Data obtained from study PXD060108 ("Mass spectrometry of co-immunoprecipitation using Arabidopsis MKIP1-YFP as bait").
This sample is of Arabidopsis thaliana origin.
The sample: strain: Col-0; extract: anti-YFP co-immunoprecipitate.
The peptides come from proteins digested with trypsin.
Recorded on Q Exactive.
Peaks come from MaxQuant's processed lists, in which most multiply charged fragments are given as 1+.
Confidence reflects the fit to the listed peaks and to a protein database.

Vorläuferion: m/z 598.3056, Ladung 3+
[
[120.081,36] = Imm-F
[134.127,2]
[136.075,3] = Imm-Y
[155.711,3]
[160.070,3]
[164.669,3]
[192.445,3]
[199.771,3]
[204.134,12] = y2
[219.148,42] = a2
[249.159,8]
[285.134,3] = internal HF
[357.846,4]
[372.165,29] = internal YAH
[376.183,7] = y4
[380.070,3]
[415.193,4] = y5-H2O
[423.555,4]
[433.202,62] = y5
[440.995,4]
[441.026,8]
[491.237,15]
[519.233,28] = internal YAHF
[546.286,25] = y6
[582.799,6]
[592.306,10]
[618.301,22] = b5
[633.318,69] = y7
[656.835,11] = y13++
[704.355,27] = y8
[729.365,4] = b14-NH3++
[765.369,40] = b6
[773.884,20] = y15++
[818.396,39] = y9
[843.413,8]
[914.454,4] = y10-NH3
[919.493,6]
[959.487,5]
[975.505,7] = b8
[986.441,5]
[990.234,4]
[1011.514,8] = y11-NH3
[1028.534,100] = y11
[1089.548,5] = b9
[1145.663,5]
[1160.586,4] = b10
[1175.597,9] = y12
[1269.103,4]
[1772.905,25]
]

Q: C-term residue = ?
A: It is lysine (K).

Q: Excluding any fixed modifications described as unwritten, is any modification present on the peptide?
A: No, none to report.

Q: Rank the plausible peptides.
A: FVYAHFPINASIGGDGK
Probability: 99%

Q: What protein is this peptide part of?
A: Large ribosomal subunit protein uL6z/uL6y (RPL9B, P49209), residues 97 to 113; the same sequence is also encoded elsewhere (other genes: 5).

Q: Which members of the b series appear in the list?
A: b5, b6, b8, b9 and b10.

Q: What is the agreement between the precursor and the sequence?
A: The mass error is +0.3 ppm, as the calculated m/z is 598.3054.